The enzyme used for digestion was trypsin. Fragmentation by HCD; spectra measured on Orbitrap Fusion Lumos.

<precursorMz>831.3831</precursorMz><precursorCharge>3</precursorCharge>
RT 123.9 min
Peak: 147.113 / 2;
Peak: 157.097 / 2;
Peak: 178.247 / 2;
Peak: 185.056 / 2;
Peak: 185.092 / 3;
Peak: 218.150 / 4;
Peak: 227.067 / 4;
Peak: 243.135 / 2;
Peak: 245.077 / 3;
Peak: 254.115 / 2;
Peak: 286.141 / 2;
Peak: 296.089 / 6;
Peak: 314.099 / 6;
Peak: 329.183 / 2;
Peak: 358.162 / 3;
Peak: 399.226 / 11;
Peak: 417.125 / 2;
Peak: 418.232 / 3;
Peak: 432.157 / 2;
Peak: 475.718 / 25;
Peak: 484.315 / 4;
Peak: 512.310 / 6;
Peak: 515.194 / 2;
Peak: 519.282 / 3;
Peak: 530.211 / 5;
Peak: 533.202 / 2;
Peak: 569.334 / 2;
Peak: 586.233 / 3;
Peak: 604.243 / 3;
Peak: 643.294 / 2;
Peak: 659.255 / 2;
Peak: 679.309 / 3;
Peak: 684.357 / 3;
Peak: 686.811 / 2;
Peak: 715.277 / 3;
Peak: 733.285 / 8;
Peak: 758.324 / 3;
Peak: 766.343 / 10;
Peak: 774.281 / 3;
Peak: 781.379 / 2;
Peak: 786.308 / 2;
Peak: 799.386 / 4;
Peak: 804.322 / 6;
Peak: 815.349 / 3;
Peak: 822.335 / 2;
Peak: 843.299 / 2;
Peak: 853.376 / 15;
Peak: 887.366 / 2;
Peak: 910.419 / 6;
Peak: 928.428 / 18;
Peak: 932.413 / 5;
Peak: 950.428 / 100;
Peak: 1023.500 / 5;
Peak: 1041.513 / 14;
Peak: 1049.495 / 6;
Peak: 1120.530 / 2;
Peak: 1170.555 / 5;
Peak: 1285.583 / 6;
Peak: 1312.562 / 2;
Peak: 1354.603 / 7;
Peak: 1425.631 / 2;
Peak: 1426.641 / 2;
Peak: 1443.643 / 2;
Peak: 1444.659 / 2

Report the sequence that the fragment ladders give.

Converting the precursor at m/z 831.3831 (3+) to neutral mass gives 2491.127 Da.

The y ladder begins at 19.018 (water plus a proton) and is read from the C-terminus:
y1 147.113: +128.095 = K
y2 218.150: +71.037 = A
y4 418.232: +200.082 = tentatively A + E, order unknown
y5 519.282: +101.050 = T
y6 679.309: +160.027 = C(+57.02)
y7 766.343: +87.034 = S
y8 853.376: +87.033 = S
y9 950.428: +97.052 = P
y10 1049.495: +99.067 = V
y11 1120.530: +71.035 = A
Remaining mass between the last y ion and MH+: 1371.60 = a gap that this step does not resolve

The b-ion series, read from the N-terminus, with a start of 1.007 (one proton):
b(n) 399.226: +398.219 = a gap that this step does not resolve
b(n) 512.310: +113.084 = L/I
b(n) 569.334: +57.024 = G
b(n) 684.357: +115.023 = D
b(n) 799.386: +115.029 = D
b(n) 928.428: +129.042 = E
b(n) 1041.513: +113.085 = L/I
b(n) 1170.555: +129.042 = E
b(n) 1285.583: +115.028 = D
b(n) 1443.643: +158.060 = tentatively A + S, or G + T, order unknown

Given the precursor mass, the b ion at 1285.583 and the y ion at 1120.530 break bonds that are 87.03 apart: S

That gives (398.219 Da)LGDDELEDSAVPSSC[Carbamidomethyl]T(200.082 Da)AK; these steps do not settle the rest. I and L are not distinguished.

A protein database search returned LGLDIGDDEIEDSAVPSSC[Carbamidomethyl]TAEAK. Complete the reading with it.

LGLD accounts for the 398.219 gap (calc. 398.217).
AE accounts for the 200.082 gap (calc. 200.080).
Calculated mass 2491.127 Da; observed 2491.127 Da.

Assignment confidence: firm, 99%
Identified fragments: 147.113 y1, 157.097 PS-CO internal, 185.092 PS internal, 218.150 y2, 227.067 DE-H2O internal, 243.135 EI internal, 245.077 DE internal, 286.141 GLD internal, 329.183 y3-H2O, 358.162 DEI internal, 399.226 b4, 417.125 GDDE internal, 418.232 y4, 432.157 PSSC[Carbamidomethyl] internal, 475.718 y9²⁺, 484.315 a5, 512.310 b5, 519.282 y5, 533.202 PSSC[Carbamidomethyl]T internal, 569.334 b6, 604.243 PSSC[Carbamidomethyl]TA internal, 679.309 y6, 684.357 b7, 766.343 y7, 781.379 b8-H2O, 799.386 b8, 853.376 y8, 910.419 b9-H2O, 928.428 b9, 932.413 y9-H2O, 950.428 y9, 1023.500 b10-H2O, 1041.513 b10, 1049.495 y10, 1120.530 y11, 1170.555 b11, 1285.583 b12, 1354.603 b13-H2O, 1425.631 b14-H2O, 1426.641 b14-H2O M+1, 1443.643 b14, 1444.659 b14 M+1